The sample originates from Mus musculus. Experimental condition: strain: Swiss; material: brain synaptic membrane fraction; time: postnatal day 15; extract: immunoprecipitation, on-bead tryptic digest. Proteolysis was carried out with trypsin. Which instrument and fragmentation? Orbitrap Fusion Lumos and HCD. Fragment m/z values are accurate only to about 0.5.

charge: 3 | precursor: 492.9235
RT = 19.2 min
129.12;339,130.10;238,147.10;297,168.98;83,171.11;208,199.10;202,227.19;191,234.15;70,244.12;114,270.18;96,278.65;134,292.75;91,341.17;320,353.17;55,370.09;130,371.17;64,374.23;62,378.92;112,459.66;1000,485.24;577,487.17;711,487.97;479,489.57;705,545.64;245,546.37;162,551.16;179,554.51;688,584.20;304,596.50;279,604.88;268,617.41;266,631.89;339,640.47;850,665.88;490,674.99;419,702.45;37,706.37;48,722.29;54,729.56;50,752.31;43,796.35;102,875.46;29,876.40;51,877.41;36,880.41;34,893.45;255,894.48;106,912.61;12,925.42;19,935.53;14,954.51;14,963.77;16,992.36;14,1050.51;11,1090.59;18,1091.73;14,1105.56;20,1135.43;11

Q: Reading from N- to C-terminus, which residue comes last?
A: Lysine, K.

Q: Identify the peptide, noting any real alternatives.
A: QGRDGKPGPPGEPGK
Estimated confidence: 0.98

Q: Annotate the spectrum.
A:
129.12,y1-H2O
147.10,y1
168.98,b2-NH3
244.12,y5++
292.75,y6++ or b9-H2O+++
341.17,y7++
370.09,b7++ or y8++
487.17,y5
584.20,y6
665.88,b14++
674.99,y14++
722.29,b7-NH3
796.35,b8
875.46,b9-H2O
876.40,b9-NH3
877.41,b9-NH3 M+1
893.45,b9
894.48,b9 M+1

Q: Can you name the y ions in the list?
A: y1, y5, y6, y7 and y14.

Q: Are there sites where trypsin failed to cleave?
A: Cleavage did not occur after R3; the total is 1.

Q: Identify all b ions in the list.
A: b8, b9 and b14.